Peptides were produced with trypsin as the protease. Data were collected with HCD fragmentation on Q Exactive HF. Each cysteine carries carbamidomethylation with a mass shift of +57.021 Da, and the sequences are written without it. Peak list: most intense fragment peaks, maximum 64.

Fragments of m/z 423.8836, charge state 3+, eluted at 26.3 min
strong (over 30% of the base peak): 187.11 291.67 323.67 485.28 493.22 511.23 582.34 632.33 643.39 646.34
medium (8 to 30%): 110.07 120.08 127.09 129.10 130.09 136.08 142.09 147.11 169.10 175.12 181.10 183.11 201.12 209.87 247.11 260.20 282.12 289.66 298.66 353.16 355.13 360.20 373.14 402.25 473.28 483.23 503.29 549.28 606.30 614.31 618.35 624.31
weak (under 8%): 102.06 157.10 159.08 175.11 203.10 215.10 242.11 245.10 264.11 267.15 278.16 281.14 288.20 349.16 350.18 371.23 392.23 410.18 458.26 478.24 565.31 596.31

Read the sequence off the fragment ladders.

The neutral mass calculated from the precursor m/z 423.8836 and charge 3+ is 1268.629 Da.

Reading the y ions from the C-terminus, with water plus a proton (19.018) as the start:
y1 175.12: +156.10 = R
y2 288.20: +113.08 = L/I
y3 402.25: +114.05 = N
y4 549.28: +147.03 = M(+15.99)
y5 646.34: +97.06 = P
What remains between the final y ion and the whole peptide (MH+)? 623.30 = a gap, not read here

b series, reading in from the N-terminus, initial value a proton (1.007):
b? 282.12: +281.11 = a gap, not read here
b? 353.16: +71.04 = A
b? 410.18: +57.02 = G
b? 511.23: +101.05 = T
b? 624.31: +113.08 = L/I

From these steps alone: {281.11}AGTLPM[Oxidation]NLR. Any L could be I.

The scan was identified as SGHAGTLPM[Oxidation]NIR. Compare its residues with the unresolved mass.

- SGH: calculated 281.112, observed 281.11
Whole peptide: calculated 1268.630 Da, measured 1268.629.

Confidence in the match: 99%
Marked peaks:
y1: 175.12
y2: 288.20
y3: 402.25
y4: 549.28
y5: 646.34
y5^2+: 323.67
b3: 282.12
b4: 353.16
b5: 410.18
b6: 511.23
b7: 624.31
y4-CH4SO: 485.28
y5-CH4SO: 582.34
y5-CH4SO^2+: 291.67
b3-H2O: 264.11
b6-H2O: 493.22
b6-H2O^2+: 247.11
b7-H2O: 606.30
a6: 483.23
a7: 596.31
imm(H): 110.07